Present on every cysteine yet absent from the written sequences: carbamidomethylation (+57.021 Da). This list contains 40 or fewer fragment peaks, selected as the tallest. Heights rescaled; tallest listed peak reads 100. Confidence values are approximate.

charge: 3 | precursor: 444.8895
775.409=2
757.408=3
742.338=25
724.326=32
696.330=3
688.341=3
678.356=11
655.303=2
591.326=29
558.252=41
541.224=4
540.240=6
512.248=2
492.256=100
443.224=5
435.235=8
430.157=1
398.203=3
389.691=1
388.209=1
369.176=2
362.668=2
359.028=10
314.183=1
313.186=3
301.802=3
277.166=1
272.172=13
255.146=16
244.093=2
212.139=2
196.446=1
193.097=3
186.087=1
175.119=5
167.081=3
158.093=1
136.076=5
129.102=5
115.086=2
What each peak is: 136.076 = imm. Y; 158.093 = y1-NH3+; 175.119 = y1+; 186.087 = internal AN; 244.093 = internal NE; 255.146 = y2-NH3+; 272.172 = y2+; 314.183 = b3+; 362.668 = b7-H2O++; 388.209 = y7++; 430.157 = internal ANED; 435.235 = y3+; 443.224 = b4+; 492.256 = y4+; 540.240 = b5-H2O+; 541.224 = b5-NH3+; 558.252 = b5+; 591.326 = y5+; 655.303 = b6+; 678.356 = y6+; 724.326 = b7-H2O+; 742.338 = b7+; 775.409 = y7+
Rank 1: KANEDPSVGYPR - firm, 99%
Monoisotopic mass: 1331.6470 Da; Precursor error: -0.2 ppm; Matched intensity: 86%; Backbone bonds with an ion: 9 of 11; Protein: Uncharacterized protein (SMACR_04197, A0A8S8ZMU5); Species: Sordaria macrospora; Cleavage: one end was not made by the enzyme; Stretches of unproven order: K1-N3

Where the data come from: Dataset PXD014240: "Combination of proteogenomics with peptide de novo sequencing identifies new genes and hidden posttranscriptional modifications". Biological source: Sordaria macrospora. Recorded for this sample: strain: R19027 (wild type); genotype: wild type; genome: PRJNA391581; material: mycelium; time: 7 days; medium: BMM liquid medium; method: trypsin digestion, pH 8. enzyme=trypsin.